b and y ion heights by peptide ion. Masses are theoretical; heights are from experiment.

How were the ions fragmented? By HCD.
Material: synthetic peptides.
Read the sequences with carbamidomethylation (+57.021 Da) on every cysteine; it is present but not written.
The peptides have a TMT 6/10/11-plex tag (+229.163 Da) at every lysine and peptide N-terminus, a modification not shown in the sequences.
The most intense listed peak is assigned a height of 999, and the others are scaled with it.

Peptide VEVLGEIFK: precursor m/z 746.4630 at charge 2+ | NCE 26
[
329.239,666 [b1];
376.276,666 [y1];
458.281,666 [b2];
523.344,666 [y2];
557.350,666 [b3];
636.428,666 [y3];
670.434,999 [b4];
822.492,999 [y5];
856.498,666 [b6];
935.576,666 [y6];
969.582,333 [b7];
1034.645,333 [y7];
1163.687,666 [y8]
]

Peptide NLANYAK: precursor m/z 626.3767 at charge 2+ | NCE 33
[
344.213,999 [b1];
376.276,689 [y1];
447.313,579 [y2];
457.297,889 [b2];
528.334,609 [b3];
610.376,440 [y3];
642.377,539 [b4];
724.419,729 [y4];
795.456,839 [y5];
805.441,400 [b5];
876.478,310 [b6];
908.540,440 [y6]
]

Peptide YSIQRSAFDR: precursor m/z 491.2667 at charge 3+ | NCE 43
[
175.119,999 [y1];
219.111,20 [y3++];
290.146,60 [y2];
376.196,10 [y6++];
393.234,260 [b1];
437.214,120 [y3];
439.258,100 [b5++];
440.225,10 [y7++];
480.266,629 [b2];
482.774,70 [b6++];
496.767,30 [y8++];
508.251,130 [y4];
518.293,80 [b7++];
540.283,70 [y9++];
591.827,40 [b8++];
593.350,170 [b3];
595.283,250 [y5];
649.341,110 [b9++];
721.408,50 [b4]
]

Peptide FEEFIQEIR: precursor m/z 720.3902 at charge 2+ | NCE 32
[
175.119,529 [y1];
288.203,360 [y2];
377.239,200 [b1];
417.246,40 [y3];
506.281,230 [b2];
545.304,90 [y4];
635.324,380 [b3];
658.388,100 [y5];
782.392,729 [b4];
805.457,290 [y6];
895.476,639 [b5];
934.499,320 [y7];
1023.535,450 [b6];
1063.542,519 [y8];
1152.578,999 [b7];
1265.661,410 [b8]
]